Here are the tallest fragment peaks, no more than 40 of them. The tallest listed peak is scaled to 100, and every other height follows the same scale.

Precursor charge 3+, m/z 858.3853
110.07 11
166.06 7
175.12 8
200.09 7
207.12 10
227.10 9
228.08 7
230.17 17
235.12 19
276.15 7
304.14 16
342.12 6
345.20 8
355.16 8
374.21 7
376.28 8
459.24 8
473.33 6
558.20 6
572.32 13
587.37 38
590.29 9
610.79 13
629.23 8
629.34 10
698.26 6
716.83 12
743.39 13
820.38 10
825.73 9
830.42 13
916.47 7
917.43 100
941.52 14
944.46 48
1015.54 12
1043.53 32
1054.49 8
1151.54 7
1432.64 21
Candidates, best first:
1. (tmt)-DNLGNSNVPDS(ph)PHPTESEAAGR, confident
Molecular formula: C99[13C]4H163N31[15N]O43P | Bond coverage: 15 of 21 | Taxon: Rattus norvegicus | Stretches of unproven order: P9-S11, T15-E16, S17-E18, A19-G21
Annotated peaks:
y1+: 175.12
y4+: 374.21
y6+: 590.29
y8+: 820.38
y9+: 917.43
y10+: 1054.49
y11+: 1151.54
b1+: 345.20
b2+: 459.24
b3+: 572.32
b4+: 629.34
b5+: 743.39
b6+: 830.42
b7+: 944.46
b8+: 1043.53
y12-H3PO4++: 610.79
y14-H3PO4+: 1432.64
y14-H3PO4++: 716.83
a7+: 916.47
a8+: 1015.54
precursor-H3PO4+++: 825.73
int. PH-CO: 207.12
int. PH: 235.12
immonium H: 110.07
whole tag: 230.17

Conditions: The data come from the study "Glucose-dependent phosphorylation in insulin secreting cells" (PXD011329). Sample organism: Rattus norvegicus. The sample: strain: INS-1E; material: cell lysate; medium: Krebs-Ringer bicarbonate HEPES buffer; extract: TiO2 phosphopeptide-enriched; multiplexed conditions: high glucose 16.7 mM and low glucose 2.5 mM at 5, 30 and 60 min. Protease used: trypsin. Spectra from LTQ Orbitrap Elite.